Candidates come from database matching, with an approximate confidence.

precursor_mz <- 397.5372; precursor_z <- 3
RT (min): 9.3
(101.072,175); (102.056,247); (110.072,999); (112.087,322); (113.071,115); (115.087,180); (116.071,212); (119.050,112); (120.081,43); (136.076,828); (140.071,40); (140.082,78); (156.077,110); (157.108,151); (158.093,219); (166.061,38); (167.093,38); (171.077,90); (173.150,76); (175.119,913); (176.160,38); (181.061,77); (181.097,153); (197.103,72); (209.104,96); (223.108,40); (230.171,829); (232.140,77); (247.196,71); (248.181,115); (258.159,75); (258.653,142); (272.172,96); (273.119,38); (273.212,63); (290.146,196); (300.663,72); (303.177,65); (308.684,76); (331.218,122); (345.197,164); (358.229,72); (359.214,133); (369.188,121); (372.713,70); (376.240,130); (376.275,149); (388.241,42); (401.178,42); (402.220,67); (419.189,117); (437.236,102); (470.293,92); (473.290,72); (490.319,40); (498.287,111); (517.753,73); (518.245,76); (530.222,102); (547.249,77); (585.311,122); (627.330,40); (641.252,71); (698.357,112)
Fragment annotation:
- 175.119: y1
- 290.146: y2
- 419.189: y3
- 547.249: y4
- 359.214: b1
- 258.159: b2^2
- 157.108: y1-H2O
- 158.093: y1-NH3
- 273.119: y2-NH3
- 401.178: y3-H2O
- 530.222: y4-NH3
- 498.287: b2-NH3
- 627.330: b3-NH3
- 331.218: a1
- 101.072: imm(Q)
- 102.056: imm(E)
- 112.087: imm(R-NH3)
- 230.171: tag ion
Candidate peptides:
1) [+229.1629]-EREQEDR (confidence 0.99)
Mods: a TMT 6/10/11-plex tag on the N-terminus
Monoisotopic mass: 1189.5890 Da
Precursor mass error: +0.6 ppm
Cleavages seen: 6 of 6
Protein match: Src substrate cortactin (Cttn, Q60598)
Position in protein: 360-366
Neutral mass: 1189.590 Da

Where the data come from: Sample origin: Mus musculus. The enzyme used for digestion was trypsin. Instrument used: Q Exactive HF.